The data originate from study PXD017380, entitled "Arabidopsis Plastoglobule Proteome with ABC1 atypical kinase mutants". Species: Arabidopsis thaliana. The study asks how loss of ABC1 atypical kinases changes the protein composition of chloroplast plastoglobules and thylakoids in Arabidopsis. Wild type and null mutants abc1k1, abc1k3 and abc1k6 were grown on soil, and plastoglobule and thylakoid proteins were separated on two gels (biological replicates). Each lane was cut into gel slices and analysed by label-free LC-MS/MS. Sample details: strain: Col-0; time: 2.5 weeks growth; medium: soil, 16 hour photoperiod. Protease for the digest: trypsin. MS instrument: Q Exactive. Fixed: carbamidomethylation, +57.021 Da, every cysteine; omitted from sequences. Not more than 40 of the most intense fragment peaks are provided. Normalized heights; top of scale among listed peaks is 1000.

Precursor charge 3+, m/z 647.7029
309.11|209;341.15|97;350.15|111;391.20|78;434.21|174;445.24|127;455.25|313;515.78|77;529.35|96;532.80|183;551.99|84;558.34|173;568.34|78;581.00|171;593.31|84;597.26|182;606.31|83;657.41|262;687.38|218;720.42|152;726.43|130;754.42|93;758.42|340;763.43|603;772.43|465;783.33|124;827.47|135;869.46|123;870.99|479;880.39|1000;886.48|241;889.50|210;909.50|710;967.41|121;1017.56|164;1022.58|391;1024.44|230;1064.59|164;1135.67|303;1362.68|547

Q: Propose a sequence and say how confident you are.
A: SISKSFGVLIHDQGIALR - very high

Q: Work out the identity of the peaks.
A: internal SFGV 391.20, y(8)^2 455.25, y(5) 529.35, y(15)^3 551.99, y(10)^2 568.34, y(16)^3 581.00, y(6) 657.41, y(7)-H2O 754.42, y(14)^2 763.43, y(7) 772.43, y(15)^2 827.47, y(16)^2 870.99, y(8) 909.50, y(9) 1022.58, y(10) 1135.67